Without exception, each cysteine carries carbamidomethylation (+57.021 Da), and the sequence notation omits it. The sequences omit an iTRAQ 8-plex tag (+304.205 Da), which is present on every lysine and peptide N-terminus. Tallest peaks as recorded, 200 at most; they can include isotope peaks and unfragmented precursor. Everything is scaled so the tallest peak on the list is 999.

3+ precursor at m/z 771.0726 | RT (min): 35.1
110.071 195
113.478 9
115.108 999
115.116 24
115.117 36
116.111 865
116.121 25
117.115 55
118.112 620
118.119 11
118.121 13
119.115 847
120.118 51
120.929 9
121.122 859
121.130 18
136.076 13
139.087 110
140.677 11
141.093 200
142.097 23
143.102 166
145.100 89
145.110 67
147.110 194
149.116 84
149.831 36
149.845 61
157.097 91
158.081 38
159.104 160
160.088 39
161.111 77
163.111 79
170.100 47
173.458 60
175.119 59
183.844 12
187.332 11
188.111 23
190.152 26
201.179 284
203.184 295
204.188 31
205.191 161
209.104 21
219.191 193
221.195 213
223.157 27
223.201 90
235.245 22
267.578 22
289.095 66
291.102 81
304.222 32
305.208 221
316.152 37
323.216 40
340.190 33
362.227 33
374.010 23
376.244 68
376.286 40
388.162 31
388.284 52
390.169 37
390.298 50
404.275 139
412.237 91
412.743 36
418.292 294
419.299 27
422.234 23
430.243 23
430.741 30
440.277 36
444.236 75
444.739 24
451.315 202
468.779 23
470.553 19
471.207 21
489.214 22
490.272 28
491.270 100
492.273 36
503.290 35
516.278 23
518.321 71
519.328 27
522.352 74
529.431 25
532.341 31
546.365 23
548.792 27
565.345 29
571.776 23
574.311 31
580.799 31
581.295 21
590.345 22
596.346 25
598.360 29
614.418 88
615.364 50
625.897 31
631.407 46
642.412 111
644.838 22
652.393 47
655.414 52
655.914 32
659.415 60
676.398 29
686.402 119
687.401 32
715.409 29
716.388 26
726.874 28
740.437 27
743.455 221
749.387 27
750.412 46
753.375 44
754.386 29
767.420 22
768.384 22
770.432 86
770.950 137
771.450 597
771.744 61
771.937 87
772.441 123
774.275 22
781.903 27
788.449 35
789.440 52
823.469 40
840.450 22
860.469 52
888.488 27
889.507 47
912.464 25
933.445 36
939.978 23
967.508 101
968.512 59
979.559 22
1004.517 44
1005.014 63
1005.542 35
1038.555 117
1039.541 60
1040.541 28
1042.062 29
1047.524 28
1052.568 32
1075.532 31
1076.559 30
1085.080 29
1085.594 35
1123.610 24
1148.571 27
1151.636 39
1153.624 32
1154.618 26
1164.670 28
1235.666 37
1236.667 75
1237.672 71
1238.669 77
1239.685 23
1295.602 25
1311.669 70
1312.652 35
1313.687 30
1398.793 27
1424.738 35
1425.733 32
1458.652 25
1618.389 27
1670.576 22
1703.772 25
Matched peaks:
m/z 175.119: y1+
m/z 615.364: y6+
m/z 686.402: y7+
m/z 823.469: y8+
m/z 412.237: y8++
m/z 967.508: y10+
m/z 1038.555: y11+
m/z 1151.636: y12+
m/z 1311.669: y13+
m/z 1424.738: y14+
m/z 418.292: b1+
m/z 532.341: b2+
m/z 750.412: b4+
m/z 444.236: b5++
m/z 580.799: b7++
m/z 390.298: a1+
m/z 110.071: H immonium
m/z 115.108: tag reporter
m/z 115.116: tag reporter
m/z 115.117: tag reporter
m/z 116.111: tag reporter
m/z 116.121: tag reporter
m/z 117.115: tag reporter
m/z 118.112: tag reporter
m/z 118.119: tag reporter
m/z 118.121: tag reporter
m/z 119.115: tag reporter
m/z 120.118: tag reporter
m/z 121.122: tag reporter
m/z 419.299: b1+ isotope
m/z 444.739: b5++ isotope
m/z 687.401: y7+ isotope
m/z 968.512: y10+ isotope
m/z 1425.733: y14+ isotope
Putative peptide: INM(+15.99)AHLCIAGSHAVNGVAR
P(correct): 99%
Not ruled out: none found
Modified residues: oxidation on M3
Theoretical neutral mass: 2310.1992 Da
Precursor error: -1.4 ppm
Intensity explained: 41%
Backbone bonds with an ion: 12 of 18
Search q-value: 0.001
Measured neutral mass: 2310.196 Da

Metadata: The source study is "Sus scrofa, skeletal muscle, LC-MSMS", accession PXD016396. This sample is of Sus scrofa domesticus origin. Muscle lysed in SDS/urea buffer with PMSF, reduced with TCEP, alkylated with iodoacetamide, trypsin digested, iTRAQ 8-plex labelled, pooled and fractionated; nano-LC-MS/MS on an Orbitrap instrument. The sample: run type: fraction series; strain: Duroc x Landrace x Large White crossbred; material: longissimus dorsi skeletal muscle; multiplexed diets: control (1.31% lysine), lysine deficiency (0.83% lysine), lysine rescue, pooled reference; fraction: 12. Protease used: trypsin. The instrument in this experiment was Orbitrap Fusion; ions were fragmented by HCD.